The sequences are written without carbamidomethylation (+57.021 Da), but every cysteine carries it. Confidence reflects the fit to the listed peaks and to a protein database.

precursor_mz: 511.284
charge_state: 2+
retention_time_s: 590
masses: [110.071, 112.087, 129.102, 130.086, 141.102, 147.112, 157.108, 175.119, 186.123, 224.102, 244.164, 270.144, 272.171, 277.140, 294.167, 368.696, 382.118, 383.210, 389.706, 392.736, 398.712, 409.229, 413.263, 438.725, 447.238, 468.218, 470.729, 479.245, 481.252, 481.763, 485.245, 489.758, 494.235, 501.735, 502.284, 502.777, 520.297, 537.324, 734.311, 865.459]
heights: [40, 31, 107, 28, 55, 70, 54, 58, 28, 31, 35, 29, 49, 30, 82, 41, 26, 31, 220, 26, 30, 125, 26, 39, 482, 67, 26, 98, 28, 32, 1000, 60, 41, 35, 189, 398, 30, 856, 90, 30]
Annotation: 147.11 (y1), 244.16 (y2), 537.32 (y4), 865.46 (y7), 485.25 (b4), 389.71 (b6^2), 129.10 (y1-H2O), 130.09 (y1-NH3), 520.30 (y4-NH3), 468.22 (b4-NH3), 502.28 (p-H2O^2), 502.78 (p-NH3^2), 294.17 (int HR), 110.07 (imm(H)), 112.09 (imm(R-NH3))
Interpretation: RNVDHRPK (fairly confident, 95%)
Backbone bonds with an ion: 4 of 7
Source protein: Guanine nucleotide-binding protein-like 3-like protein (GNL3L, Q9NVN8)
Taxon: Homo sapiens
Precursor neutral mass: 1020.553 Da
Order not shown by the fragments: N2-D4, H5-R6

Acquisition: The sample is from Homo sapiens. Experimental condition: material: cell line; strain: 59M. Proteolysis was carried out with trypsin. Spectra were acquired by HCD fragmentation.